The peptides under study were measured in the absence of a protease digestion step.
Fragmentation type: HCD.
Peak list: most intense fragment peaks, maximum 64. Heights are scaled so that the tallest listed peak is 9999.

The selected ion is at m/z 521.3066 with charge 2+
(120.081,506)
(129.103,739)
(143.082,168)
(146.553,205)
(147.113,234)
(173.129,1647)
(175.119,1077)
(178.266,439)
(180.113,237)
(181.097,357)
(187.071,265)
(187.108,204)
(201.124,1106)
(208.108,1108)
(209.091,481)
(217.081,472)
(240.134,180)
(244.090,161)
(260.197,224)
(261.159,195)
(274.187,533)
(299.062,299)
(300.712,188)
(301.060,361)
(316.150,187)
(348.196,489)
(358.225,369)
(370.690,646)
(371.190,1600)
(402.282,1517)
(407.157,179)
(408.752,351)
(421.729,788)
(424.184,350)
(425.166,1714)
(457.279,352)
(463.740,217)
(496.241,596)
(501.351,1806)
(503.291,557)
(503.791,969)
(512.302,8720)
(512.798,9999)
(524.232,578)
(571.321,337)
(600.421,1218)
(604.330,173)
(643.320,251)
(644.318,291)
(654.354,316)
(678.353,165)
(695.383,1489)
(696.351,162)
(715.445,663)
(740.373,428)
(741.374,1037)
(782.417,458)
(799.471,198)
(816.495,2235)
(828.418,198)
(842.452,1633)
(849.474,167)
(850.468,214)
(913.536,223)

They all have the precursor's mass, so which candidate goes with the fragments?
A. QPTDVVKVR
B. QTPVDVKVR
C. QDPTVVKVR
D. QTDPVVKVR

Option: A; peptide: QPTDVVKVR. The b and y ions that match come to 12 for A, 8 for B, 9 for C and 8 for D.

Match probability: 99%
Annotated peaks:
m/z 175.119: y1 +R
m/z 274.187: y2 +V
m/z 402.282: y3 +K
m/z 501.351: y4 +V
m/z 600.421: y5 +V
m/z 300.712: y5++
m/z 715.445: y6 +D
m/z 358.225: y6++
m/z 816.495: y7 +T
m/z 408.752: y7++
m/z 913.536: y8 +P
m/z 457.279: y8++
m/z 799.471: y7-NH3
m/z 208.108: b2-H2O
m/z 209.091: b2-NH3
m/z 424.184: b4-H2O
m/z 425.166: b4-NH3
m/z 524.232: b5-NH3
m/z 849.474: b8-H2O
m/z 850.468: b8-NH3
m/z 512.302: p-H2O++
m/z 512.798: p-NH3++
m/z 217.081: int(TD)
m/z 316.150: int(TDV)